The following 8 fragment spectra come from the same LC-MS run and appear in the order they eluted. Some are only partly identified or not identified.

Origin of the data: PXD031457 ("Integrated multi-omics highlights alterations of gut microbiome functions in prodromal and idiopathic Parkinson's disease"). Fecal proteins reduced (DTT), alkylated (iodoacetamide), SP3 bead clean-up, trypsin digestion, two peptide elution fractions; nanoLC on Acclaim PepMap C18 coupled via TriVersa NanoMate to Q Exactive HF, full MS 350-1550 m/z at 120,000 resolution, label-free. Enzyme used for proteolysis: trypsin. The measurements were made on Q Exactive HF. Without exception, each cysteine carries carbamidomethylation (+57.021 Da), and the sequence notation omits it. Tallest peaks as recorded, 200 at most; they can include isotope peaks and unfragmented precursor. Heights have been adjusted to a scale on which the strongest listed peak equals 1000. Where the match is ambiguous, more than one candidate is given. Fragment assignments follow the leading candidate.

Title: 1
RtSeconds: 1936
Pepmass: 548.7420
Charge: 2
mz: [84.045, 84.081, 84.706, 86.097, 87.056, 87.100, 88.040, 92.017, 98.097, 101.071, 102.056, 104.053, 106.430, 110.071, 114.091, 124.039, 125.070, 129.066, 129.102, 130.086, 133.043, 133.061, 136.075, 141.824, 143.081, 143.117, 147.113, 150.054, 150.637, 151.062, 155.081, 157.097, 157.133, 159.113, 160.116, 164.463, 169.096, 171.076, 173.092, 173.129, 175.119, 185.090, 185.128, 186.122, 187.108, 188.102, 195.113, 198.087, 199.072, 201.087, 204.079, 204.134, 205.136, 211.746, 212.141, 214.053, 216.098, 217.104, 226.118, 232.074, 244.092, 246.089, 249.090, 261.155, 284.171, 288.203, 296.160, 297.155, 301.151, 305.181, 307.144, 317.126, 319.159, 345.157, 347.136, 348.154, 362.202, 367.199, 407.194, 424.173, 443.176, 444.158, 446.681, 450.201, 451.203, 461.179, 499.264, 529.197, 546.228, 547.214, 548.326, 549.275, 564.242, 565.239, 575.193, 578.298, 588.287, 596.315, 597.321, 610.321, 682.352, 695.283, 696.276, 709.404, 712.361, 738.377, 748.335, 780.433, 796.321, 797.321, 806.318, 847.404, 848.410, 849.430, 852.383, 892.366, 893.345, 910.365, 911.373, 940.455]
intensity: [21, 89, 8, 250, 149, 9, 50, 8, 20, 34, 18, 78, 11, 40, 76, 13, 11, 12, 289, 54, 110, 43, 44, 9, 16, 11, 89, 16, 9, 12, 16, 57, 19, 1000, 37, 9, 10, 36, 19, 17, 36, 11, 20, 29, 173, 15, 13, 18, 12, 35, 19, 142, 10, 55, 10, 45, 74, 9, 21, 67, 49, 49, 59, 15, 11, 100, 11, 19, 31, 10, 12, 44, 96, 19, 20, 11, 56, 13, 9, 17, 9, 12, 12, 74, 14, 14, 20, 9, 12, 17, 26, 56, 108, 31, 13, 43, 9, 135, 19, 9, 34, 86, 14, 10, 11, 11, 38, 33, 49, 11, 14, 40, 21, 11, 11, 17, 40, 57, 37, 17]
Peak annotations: 147.11 y1, 204.13 y2, 319.16 y3, 450.20 y4, 564.24 y5, 695.28 y6, 796.32 y7, 910.37 y8, 187.11 b2, 301.15 b3, 893.35 b8, 129.10 y1-H2O, 130.09 y1-NH3, 186.12 y2-H2O, 546.23 y5-H2O, 892.37 y8-H2O, 446.68 y8-H2O^2, 169.10 b2-H2O, 159.11 a2, 188.10 internal NT-CO, 198.09 internal NT-H2O, 216.10 internal NT, 246.09 internal MN, 347.14 internal NTM, 461.18 internal NTMN, 84.08 K-NH3 immonium, 87.06 N immonium, 88.04 D immonium, 104.05 M immonium, 160.12 a2 isotope, 205.14 y2 isotope, 217.10 internal NT isotope, 451.20 y4 isotope, 797.32 y7 isotope, 911.37 y8 isotope
Candidates:
1. SVNTMNMDGK: 99%
Matched intensity: 55%; Cleavages seen: 8 of 9

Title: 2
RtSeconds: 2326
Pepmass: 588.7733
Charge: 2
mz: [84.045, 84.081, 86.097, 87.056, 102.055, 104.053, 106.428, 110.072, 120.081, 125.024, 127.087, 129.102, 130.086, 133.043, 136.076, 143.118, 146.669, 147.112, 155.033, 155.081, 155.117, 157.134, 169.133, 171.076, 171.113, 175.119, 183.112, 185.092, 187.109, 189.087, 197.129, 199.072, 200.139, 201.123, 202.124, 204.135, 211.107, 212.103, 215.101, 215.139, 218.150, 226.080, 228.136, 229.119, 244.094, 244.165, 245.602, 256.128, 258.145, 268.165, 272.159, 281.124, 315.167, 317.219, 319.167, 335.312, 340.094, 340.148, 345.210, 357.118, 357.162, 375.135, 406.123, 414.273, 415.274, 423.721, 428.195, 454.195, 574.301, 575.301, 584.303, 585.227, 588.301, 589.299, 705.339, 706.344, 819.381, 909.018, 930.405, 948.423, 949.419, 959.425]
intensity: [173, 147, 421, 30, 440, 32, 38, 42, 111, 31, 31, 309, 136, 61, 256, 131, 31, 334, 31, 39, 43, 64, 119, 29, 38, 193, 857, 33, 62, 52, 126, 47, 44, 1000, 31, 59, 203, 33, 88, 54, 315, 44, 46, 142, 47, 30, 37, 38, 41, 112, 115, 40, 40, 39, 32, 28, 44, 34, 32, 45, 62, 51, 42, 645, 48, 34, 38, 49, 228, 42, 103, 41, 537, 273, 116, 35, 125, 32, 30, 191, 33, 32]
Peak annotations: 147.11 y1, 218.15 y2, 317.22 y3, 414.27 y4, 574.30 y5, 705.34 y6, 819.38 y7, 948.42 y8, 229.12 b2, 129.10 y1-H2O, 130.09 y1-NH3, 200.14 y2-H2O, 930.41 y8-H2O, 211.11 b2-H2O, 340.15 b3-H2O, 454.20 b4-H2O, 585.23 b5-H2O, 102.06 a1, 201.12 a2, 143.12 internal VA-CO, 169.13 internal PV-CO, 171.11 internal VA, 197.13 internal PV, 226.08 internal EN-H2O, 244.09 internal EN, 268.17 internal PVA, 375.14 internal ENM, 406.12 internal NMC, 428.20 internal CPVA, 84.05 E-H2O immonium, 84.08 K-NH3 immonium, 87.06 N immonium, 104.05 M immonium, 133.04 C(cam) immonium, 202.12 a2 isotope, 415.27 y4 isotope, 575.30 y5 isotope, 706.34 y6 isotope, 949.42 y8 isotope
Candidates:
1. EVENMCPVAK: 99%
Matched intensity: 58%; Cleavages seen: 8 of 9

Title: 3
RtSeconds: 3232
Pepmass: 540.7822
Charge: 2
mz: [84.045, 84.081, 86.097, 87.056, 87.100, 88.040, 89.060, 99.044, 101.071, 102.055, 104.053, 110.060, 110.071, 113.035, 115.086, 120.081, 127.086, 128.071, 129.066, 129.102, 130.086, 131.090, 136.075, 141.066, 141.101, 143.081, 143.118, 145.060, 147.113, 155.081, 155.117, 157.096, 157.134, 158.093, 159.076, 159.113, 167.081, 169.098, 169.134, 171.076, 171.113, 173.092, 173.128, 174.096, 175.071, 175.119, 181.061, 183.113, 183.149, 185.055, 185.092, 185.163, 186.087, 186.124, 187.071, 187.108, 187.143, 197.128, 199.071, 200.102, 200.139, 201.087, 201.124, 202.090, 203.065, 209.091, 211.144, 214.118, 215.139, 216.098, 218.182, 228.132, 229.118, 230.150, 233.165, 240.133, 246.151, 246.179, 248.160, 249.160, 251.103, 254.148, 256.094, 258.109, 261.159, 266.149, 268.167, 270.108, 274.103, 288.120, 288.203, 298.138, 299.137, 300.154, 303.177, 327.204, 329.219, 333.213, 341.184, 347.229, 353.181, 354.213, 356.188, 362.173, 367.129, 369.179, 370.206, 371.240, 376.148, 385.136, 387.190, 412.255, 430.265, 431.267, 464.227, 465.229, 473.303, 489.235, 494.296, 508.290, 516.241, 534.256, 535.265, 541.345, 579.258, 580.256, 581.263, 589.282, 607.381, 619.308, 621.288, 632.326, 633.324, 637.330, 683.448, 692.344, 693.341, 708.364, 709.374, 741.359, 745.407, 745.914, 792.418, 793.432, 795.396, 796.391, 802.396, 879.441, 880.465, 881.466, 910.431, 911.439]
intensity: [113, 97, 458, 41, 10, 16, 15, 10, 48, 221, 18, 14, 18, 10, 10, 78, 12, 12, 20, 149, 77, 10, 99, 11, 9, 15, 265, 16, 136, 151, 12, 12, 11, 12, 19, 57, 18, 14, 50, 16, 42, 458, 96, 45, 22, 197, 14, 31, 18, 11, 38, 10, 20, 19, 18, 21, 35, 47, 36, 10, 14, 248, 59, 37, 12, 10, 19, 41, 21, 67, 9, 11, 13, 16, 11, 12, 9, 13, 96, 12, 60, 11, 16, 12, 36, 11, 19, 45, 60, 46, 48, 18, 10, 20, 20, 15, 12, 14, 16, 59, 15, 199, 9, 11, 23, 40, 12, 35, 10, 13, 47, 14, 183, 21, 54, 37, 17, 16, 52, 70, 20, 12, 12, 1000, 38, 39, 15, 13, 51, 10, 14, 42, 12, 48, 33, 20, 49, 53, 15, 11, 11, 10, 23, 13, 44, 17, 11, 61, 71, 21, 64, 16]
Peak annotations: 147.11 y1, 248.16 y2, 347.23 y3, 494.30 y4, 607.38 y5, 201.09 b2, 288.12 b3, 129.10 y1-H2O, 130.09 y1-NH3, 230.15 y2-H2O, 329.22 y3-H2O, 270.11 b3-H2O, 173.09 a2, 256.09 internal ESG-H2O, 274.10 internal ESG, 300.15 internal GEL, 387.19 internal SGEL, 84.05 E-H2O immonium, 84.08 K-NH3 immonium, 86.10 L/I immonium, 102.06 E immonium, 120.08 F immonium, 87.10 L/I immonium isotope, 131.09 y1-NH3 isotope, 174.10 a2 isotope, 202.09 b2 isotope
Candidates:
1. AESGELFVTK: 99%
Matched intensity: 35%; Cleavages seen: 7 of 9

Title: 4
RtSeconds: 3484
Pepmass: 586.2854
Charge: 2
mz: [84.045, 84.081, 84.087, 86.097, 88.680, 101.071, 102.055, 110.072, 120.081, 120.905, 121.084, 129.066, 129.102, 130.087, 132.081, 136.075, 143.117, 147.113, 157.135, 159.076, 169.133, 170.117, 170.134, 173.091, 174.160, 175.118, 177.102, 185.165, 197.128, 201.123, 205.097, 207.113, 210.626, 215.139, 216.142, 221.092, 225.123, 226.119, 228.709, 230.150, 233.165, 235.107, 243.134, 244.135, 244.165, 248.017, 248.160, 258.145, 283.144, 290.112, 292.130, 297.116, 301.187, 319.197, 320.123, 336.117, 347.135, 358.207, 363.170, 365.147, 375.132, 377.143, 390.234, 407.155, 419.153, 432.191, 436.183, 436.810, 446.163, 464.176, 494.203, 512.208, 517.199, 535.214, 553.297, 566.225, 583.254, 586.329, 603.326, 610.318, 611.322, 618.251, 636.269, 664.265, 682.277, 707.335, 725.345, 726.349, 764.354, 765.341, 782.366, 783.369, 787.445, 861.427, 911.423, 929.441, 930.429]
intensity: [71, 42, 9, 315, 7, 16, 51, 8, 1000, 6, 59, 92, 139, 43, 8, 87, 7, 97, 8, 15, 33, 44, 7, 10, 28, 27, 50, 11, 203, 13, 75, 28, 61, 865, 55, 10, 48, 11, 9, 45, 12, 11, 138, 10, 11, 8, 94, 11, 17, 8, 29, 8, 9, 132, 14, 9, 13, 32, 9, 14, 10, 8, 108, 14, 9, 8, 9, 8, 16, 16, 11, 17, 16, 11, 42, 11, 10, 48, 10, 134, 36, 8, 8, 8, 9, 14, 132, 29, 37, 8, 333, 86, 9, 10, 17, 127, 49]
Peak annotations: 147.11 y1, 248.16 y2, 319.20 y3, 390.23 y4, 553.30 y5, 610.32 y6, 725.35 y7, 782.37 y8, 929.44 y9, 243.13 b2, 129.10 y1-H2O, 130.09 y1-NH3, 230.15 y2-H2O, 301.19 y3-H2O, 707.34 y7-H2O, 764.35 y8-H2O, 765.34 y8-NH3, 911.42 y9-H2O, 225.12 b2-H2O, 102.06 a1, 215.14 a2, 173.09 internal AT, 177.10 internal FG-CO, 205.10 internal FG, 207.11 internal YA-CO, 221.09 internal GY, 235.11 internal YA, 292.13 internal GYA, 320.12 internal FGD, 336.12 internal DGY, 377.14 internal FGDG, 407.16 internal DGYA, 84.05 E-H2O immonium, 84.08 K-NH3 immonium, 86.10 L/I immonium, 120.08 F immonium, 136.08 Y immonium, 121.08 F immonium isotope, 216.14 a2 isotope, 244.14 b2 isotope, 611.32 y6 isotope, 726.35 y7 isotope, 783.37 y8 isotope
Candidates:
1. EIFGDGYAATK: 99%
Matched intensity: 81%; Cleavages seen: 9 of 10

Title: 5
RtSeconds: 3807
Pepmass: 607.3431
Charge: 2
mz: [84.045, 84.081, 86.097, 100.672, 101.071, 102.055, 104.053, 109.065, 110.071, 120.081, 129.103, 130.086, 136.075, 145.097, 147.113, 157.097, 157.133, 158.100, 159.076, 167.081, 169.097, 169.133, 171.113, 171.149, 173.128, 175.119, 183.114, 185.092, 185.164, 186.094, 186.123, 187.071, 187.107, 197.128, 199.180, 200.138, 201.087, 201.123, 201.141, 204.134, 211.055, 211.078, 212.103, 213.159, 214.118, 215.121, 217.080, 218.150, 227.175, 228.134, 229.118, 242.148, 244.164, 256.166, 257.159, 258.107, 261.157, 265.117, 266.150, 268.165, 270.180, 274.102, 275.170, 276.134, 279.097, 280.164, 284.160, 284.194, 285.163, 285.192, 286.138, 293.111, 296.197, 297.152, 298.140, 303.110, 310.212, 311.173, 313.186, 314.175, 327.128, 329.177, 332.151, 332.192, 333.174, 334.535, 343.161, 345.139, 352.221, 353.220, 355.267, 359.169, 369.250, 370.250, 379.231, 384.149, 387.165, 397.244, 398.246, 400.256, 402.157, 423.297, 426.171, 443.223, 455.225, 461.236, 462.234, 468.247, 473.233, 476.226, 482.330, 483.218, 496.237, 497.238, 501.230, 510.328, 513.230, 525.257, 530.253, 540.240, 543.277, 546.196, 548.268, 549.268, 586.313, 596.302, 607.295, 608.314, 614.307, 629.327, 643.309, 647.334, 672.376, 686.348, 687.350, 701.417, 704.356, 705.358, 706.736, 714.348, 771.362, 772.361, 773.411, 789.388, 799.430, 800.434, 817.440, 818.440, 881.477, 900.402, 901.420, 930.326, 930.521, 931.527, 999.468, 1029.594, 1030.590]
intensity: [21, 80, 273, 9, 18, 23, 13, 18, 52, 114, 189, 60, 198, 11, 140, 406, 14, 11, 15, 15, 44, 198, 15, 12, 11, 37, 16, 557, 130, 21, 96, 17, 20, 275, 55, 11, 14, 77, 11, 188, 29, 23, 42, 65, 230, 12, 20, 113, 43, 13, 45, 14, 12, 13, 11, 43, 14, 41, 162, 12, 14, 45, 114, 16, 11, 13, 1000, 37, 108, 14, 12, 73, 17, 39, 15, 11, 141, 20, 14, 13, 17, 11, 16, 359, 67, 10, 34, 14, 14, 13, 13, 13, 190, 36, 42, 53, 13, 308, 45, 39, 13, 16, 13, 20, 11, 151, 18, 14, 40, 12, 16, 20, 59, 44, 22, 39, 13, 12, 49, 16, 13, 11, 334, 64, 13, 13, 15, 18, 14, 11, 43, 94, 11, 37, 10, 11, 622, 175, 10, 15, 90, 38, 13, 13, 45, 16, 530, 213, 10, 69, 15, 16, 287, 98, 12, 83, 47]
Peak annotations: 147.11 y1, 204.13 y2, 275.17 y3, 332.19 y4, 461.24 y5, 548.27 y6, 647.33 y7, 704.36 y8, 817.44 y9, 930.52 y10, 1029.59 y11, 185.09 b2, 284.16 b3, 397.24 b4, 510.33 b5, 129.10 y1-H2O, 130.09 y1-NH3, 186.12 y2-H2O, 187.11 y2-NH3, 257.16 y3-H2O, 443.22 y5-H2O, 530.25 y6-H2O, 629.33 y7-H2O, 686.35 y8-H2O, 799.43 y9-H2O, 167.08 b2-H2O, 266.15 b3-H2O, 379.23 b4-H2O, 157.10 a2, 256.17 a3, 369.25 a4, 482.33 a5, 159.08 internal EG-CO, 169.13 internal PV-CO, 171.11 internal LG, 185.16 internal VI-CO, 187.07 internal EG, 197.13 internal PV, 199.18 internal IL-CO, 213.16 internal VI, 217.08 internal SE, 227.18 internal IL, 258.11 internal EGA, 270.18 internal LGV, 274.10 internal SEG, 284.19 internal ILG, 310.21 internal PVI, 345.14 internal SEGA, 423.30 internal PVIL, 84.05 E-H2O immonium, 84.08 K-NH3 immonium, 86.10 L/I immonium, 102.06 E immonium, 158.10 a2 isotope, 186.09 b2 isotope, 285.16 b3 isotope, 370.25 a4 isotope, 398.25 b4 isotope, 549.27 y6 isotope, 687.35 y8-H2O isotope, 705.36 y8 isotope, 800.43 y9-H2O isotope, 818.44 y9 isotope, 931.53 y10 isotope, 1030.59 y11 isotope
Candidates:
1. SPVILGVSEGAGK: 99%
Matched intensity: 77%; Cleavages seen: 11 of 12
Likely co-fragmented peptide: GGVVEGAFYDAK/2 at m/z 606.80, with 214.12 b3, 218.15 y2, 313.19 b4, 333.17 y3, 496.24 y4, 643.31 y5, 714.35 y6, 771.36 y7, 900.40 y8

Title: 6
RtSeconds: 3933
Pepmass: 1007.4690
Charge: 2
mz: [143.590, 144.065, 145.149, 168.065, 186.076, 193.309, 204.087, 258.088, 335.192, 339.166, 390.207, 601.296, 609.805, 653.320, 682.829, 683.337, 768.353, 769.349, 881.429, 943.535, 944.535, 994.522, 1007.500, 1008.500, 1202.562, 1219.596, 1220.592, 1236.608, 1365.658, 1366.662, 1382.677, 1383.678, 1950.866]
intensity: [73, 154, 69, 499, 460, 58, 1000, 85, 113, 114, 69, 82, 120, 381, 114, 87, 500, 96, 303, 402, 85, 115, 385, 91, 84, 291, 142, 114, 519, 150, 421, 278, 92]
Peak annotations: no ion series assigned
Candidates: no peptide assigned

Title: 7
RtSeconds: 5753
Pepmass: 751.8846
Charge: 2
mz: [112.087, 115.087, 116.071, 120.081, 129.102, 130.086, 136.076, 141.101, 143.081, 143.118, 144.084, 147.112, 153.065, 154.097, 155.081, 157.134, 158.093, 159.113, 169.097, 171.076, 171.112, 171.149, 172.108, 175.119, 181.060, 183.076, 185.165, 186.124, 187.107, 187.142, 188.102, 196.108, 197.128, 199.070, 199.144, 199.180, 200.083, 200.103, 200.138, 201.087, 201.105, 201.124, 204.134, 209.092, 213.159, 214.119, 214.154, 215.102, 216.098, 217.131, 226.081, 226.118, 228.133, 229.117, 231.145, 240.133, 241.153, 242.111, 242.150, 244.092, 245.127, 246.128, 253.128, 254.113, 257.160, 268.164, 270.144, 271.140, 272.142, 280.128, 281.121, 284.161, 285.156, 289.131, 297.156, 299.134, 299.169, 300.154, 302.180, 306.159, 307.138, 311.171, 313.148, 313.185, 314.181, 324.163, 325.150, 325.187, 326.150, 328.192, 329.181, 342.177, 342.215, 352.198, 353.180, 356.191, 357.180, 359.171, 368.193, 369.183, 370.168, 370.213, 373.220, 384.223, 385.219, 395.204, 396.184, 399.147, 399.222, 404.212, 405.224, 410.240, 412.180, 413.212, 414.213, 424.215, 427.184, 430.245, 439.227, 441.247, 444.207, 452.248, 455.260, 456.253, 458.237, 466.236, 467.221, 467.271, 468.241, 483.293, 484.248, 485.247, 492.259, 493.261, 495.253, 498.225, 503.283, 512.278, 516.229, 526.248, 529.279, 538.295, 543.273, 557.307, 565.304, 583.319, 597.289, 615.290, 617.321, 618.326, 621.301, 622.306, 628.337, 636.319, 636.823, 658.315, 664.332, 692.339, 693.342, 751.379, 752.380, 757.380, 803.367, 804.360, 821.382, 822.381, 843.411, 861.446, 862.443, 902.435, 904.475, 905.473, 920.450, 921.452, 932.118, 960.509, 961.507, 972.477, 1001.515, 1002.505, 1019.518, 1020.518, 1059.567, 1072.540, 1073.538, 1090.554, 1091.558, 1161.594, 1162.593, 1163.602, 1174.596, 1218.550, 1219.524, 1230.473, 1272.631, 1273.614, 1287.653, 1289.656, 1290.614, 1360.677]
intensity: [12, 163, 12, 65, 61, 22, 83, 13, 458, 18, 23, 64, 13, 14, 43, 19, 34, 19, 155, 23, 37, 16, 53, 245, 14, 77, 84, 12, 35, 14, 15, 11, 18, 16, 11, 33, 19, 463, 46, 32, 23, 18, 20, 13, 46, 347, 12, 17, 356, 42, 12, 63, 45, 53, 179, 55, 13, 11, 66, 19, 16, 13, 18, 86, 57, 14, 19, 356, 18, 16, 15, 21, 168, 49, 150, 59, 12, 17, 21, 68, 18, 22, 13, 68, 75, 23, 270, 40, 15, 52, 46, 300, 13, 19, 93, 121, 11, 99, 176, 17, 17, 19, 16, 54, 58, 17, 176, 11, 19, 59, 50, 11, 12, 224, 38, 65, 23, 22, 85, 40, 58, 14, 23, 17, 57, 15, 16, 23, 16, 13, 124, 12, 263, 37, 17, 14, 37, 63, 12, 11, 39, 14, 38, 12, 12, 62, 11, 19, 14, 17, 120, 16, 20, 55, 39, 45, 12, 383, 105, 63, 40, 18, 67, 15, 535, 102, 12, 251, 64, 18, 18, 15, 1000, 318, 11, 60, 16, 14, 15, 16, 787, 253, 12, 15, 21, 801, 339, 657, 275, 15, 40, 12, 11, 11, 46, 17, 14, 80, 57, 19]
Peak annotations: 175.12 y1, 306.16 y2, 405.22 y3, 492.26 y4, 621.30 y5, 692.34 y6, 821.38 y7, 920.45 y8, 1019.52 y9, 1090.55 y10, 1161.59 y11, 1289.66 y12, 1360.68 y13, 143.08 b2, 214.12 b3, 342.18 b4, 413.21 b5, 484.25 b6, 583.32 b7, 158.09 y1-NH3, 289.13 y2-NH3, 803.37 y7-H2O, 804.36 y7-NH3, 902.44 y8-H2O, 1001.52 y9-H2O, 1072.54 y10-H2O, 1073.54 y10-NH3, 1272.63 y12-NH3, 636.32 y12-H2O^2, 196.11 b3-H2O, 324.16 b4-H2O, 325.15 b4-NH3, 395.20 b5-H2O, 396.18 b5-NH3, 466.24 b6-H2O, 467.22 b6-NH3, 565.30 b7-H2O, 115.09 a2, 186.12 a3, 314.18 a4, 385.22 a5, 456.25 a6, 143.12 internal AV-CO, 159.11 internal SV-CO, 169.10 internal SV-H2O, 171.11 internal AV, 171.15 internal VV-CO, 172.11 internal AQ-CO, 183.08 internal EA-H2O, 187.11 internal SV, 199.14 internal VV, 200.10 internal AQ, 201.09 internal EA, 201.12 internal VE-CO, 229.12 internal VE, 242.15 internal AAV, 271.14 internal AAQ, 300.15 internal VEA, 399.22 internal AVVE, 112.09 R-NH3 immonium, 144.08 b2 isotope, 201.11 internal AQ isotope, 272.14 internal AAQ isotope, 414.21 b5 isotope, 485.25 b6 isotope, 493.26 y4 isotope, 622.31 y5 isotope, 636.82 y12-H2O^2 isotope, 693.34 y6 isotope, 822.38 y7 isotope, 921.45 y8 isotope, 1020.52 y9 isotope, 1091.56 y10 isotope, 1162.59 y11 isotope, 1163.60 y11 2nd isotope
Candidates:
1. AAAQAAVVEAESVMR: 99%
Matched intensity: 69%; Cleavages seen: 13 of 14

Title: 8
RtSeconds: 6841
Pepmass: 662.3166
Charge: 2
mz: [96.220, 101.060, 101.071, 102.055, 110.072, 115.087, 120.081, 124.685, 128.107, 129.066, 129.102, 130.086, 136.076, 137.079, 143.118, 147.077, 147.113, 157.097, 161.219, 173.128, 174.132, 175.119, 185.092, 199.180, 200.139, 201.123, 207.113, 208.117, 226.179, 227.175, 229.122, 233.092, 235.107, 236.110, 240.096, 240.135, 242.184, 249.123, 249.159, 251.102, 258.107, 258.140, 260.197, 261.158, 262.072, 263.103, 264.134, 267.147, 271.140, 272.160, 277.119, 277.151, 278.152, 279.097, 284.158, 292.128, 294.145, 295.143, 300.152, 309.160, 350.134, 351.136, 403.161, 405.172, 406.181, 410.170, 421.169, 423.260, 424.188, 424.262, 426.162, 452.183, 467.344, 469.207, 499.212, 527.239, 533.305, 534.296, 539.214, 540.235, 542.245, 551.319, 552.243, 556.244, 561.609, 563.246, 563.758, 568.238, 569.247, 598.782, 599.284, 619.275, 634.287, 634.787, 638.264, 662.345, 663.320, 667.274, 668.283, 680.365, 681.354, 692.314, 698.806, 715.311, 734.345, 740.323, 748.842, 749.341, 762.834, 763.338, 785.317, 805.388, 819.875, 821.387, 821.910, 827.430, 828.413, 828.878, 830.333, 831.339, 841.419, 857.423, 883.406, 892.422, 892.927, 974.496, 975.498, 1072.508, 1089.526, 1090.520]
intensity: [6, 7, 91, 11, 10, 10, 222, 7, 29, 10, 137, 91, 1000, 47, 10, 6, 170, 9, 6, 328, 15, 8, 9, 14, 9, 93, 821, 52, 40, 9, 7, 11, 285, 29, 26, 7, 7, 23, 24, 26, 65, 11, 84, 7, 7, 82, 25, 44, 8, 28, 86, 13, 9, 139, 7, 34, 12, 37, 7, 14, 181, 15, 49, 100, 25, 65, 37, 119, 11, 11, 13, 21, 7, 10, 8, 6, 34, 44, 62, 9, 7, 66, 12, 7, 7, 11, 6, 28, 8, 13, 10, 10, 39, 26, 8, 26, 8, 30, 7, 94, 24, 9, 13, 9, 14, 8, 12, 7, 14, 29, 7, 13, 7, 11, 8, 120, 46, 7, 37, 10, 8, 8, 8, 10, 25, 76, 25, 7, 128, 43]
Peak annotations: no ion series assigned
Candidates: no confident match